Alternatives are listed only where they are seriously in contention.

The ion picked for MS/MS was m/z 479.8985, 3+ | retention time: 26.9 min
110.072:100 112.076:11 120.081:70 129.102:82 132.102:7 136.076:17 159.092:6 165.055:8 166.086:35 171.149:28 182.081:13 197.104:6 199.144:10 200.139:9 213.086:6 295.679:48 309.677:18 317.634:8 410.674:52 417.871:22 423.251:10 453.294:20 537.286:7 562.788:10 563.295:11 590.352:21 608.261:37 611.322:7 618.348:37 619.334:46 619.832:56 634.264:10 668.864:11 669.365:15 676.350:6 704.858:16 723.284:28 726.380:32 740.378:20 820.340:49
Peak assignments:
- y4, 608.261
- y5, 723.284
- y6, 820.340
- y6++, 410.674
- b6, 618.348
- b6++, 309.677
- b10++, 537.286
- b2-NH3, 197.104
- a6, 590.352
- imm H, 110.072
- imm W, 159.092
Proposed peptides:
* GRVPAHPDSRC(cam)W (prob. 90%)
Calculated monoisotopic mass: 1436.6732 Da | Error: +0.4 ppm | Matched intensity: 36% | Bond coverage: 4 of 11 | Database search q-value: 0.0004 | From protein: Probable cytosolic iron-sulfur protein assembly protein CIAO1 (CIAO1, O76071) | Residues: 9-20 | Taxon: Homo sapiens | Stretches of unproven order: G1-H6, S9-R10, C11-W12

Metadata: Species: Homo sapiens. Sample conditions: material: prefrontal cortex, sarkosyl-insoluble filament extract; clinical group: FTLD-TDP type C; extract: sarkosyl-insoluble, chymotrypsin digest; fraction: 3. The proteins had been digested by chymotrypsin. Mass spectrometer Q Exactive Plus, fragmentation HCD.